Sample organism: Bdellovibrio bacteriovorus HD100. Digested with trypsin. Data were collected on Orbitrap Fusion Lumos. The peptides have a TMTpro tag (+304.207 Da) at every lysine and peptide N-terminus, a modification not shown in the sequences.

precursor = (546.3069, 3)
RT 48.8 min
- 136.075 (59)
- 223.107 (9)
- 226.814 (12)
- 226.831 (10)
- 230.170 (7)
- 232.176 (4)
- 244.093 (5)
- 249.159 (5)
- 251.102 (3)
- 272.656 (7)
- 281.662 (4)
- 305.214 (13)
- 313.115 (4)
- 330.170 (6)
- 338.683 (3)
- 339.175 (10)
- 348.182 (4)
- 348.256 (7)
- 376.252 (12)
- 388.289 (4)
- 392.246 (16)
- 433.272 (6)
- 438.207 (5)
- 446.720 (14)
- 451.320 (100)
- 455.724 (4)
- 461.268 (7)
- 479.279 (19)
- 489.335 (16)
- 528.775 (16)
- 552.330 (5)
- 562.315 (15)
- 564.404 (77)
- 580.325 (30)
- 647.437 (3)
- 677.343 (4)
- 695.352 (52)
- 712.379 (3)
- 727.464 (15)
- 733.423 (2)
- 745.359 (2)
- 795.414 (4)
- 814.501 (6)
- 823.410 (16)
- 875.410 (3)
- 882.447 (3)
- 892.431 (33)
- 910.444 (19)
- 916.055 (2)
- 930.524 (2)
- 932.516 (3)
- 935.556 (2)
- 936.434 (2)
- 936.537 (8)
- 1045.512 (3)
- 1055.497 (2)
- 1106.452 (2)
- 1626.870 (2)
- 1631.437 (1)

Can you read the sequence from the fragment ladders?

Neutral mass 1635.899 Da (precursor m/z 546.3069, 3+).

Here is the y series, read from the C-terminus and starting from water plus a proton (19.018):
y1 451.320: +432.302 = K(+304.21)
y2 564.404: +113.084 = L/I
y3 727.464: +163.060 = Y
y4 814.501: +87.037 = S
Remainder from the last y ion to MH+: 822.41 = a gap that this step does not resolve

b series, N-terminal residue first, counted from a proton (1.007):
b1 392.246: +391.239 = S with the terminal +304.21
b2 479.279: +87.033 = S
b3 580.325: +101.046 = T
b4 695.352: +115.027 = D
b5 823.410: +128.058 = Q
b6 910.444: +87.034 = S
Final b -> MH+ less water: 708.45 = a gap that this step does not resolve

The assignment is SSTDQSYLK, and calculation gives its mass as 1635.896 Da. The mass differences alone cannot distinguish L from I.

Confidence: 0.99
Peak labels:
Y immonium 136.08
internal-SY-CO 223.11
internal-DQ 244.09
internal-SY 251.10
cleaved tag 305.21
b1 392.25
y1 451.32
b2-H2O 461.27
b2 479.28
a3 552.33
b3-H2O 562.32
y2 564.40
b3 580.33
b4-H2O 677.34
b4 695.35
y3 727.46
a5 795.41
y4 814.50
b5 823.41
a6 882.45
b6-H2O 892.43
b6 910.44
b7-H2O 1055.50